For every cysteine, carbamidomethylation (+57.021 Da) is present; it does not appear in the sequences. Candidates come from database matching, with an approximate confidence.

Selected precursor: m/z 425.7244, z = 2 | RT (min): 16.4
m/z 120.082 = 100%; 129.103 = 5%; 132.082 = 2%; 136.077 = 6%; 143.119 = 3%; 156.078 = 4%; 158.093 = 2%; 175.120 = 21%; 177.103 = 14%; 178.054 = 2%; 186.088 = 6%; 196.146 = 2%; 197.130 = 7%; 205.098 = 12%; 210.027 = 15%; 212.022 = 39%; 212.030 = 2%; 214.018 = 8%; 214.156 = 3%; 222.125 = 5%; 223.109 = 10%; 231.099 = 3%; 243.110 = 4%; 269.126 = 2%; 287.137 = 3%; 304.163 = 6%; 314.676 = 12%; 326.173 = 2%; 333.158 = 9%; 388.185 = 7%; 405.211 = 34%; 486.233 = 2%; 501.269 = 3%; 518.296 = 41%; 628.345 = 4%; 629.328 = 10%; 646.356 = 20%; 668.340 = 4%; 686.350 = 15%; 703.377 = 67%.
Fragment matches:
120.082: immonium F
158.093: y1-NH3+
175.120: y1+
177.103: a2+
186.088: internal GQ
205.098: b2+
231.099: internal TE
287.137: y2-NH3+
304.163: y2+
314.676: y5-H2O++
333.158: b3+
388.185: y3-NH3+
405.211: y3+
501.269: y4-NH3+
518.296: y4+
628.345: y5-H2O+
629.328: y5-NH3+
646.356: y5+
686.350: y6-NH3+
703.377: y6+
Possible sequences:
- FGQITER	0.99
Modifications: none
Molecular formula: C37H59N11O12
Matched intensity: 75%
Backbone bonds with an ion: 6 of 6
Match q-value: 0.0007
Observed mass: 849.434 Da
Stretches of unproven order: none

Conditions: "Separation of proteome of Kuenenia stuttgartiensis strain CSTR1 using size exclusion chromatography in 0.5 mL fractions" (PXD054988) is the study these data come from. Sample source (organism): Candidatus Kuenenia stuttgartensis. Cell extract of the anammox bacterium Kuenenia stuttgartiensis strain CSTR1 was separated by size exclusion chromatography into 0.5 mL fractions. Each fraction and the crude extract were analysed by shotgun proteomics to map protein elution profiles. Sample details: run type: fraction series; strain: CSTR1; material: cell extract; extract: size exclusion fraction F4 (0.5 mL); fraction: F4. The peptides result from digestion with trypsin. Mass spectrometer: Orbitrap Fusion. Fragmentation method: HCD.